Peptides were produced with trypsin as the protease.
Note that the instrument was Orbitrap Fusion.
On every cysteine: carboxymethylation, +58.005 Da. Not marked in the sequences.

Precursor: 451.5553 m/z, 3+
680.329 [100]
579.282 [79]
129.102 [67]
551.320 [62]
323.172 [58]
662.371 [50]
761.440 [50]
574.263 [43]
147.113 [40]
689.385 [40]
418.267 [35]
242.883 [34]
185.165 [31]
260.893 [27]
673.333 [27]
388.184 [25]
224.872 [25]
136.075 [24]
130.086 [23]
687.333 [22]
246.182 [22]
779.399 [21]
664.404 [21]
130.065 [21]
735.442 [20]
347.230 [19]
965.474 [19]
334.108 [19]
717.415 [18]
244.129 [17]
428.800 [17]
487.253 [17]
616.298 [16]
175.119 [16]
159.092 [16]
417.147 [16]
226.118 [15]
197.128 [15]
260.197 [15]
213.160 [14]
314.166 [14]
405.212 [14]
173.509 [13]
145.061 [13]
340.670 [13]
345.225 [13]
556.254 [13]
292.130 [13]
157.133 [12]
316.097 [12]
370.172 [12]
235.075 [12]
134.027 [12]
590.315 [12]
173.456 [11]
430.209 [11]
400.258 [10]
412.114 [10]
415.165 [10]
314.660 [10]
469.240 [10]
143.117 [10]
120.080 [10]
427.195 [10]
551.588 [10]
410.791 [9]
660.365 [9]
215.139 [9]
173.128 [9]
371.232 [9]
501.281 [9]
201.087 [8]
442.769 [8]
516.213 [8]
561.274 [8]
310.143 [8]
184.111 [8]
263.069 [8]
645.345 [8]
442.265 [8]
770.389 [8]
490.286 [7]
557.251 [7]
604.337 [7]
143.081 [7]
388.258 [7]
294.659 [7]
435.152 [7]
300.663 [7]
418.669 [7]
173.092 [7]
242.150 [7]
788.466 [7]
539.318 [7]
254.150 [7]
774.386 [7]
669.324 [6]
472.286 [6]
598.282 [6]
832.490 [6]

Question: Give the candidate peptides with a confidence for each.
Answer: GSDKWVTCATVK
Conf.: near certain
Runners-up: none found

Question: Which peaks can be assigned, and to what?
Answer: 129.102 y1-H2O, 130.086 y1-NH3, 145.061 b2, 147.113 y1, 159.092 Imm-W, 246.182 y2, 316.097 int. TCA-H2O, 334.108 int. TCA, 340.670 y6^2+, 347.230 y3, 370.172 b4-H2O, 388.184 b4, 400.258 y4-H2O, 418.267 y4, 430.209 int. DKW, 556.254 b5-H2O, 561.274 y5-H2O, 574.263 b5, 579.282 y5, 673.333 b6, 680.329 y6, 774.386 b7, 779.399 y7, 965.474 y8
Further peaks fit a co-eluting peptide: SKAEAEALYQIK (3+), giving 260.197 y2, 388.258 y3, 487.253 b5, 551.320 y4, 616.298 b6, 664.404 y5, 687.333 b7, 735.442 y6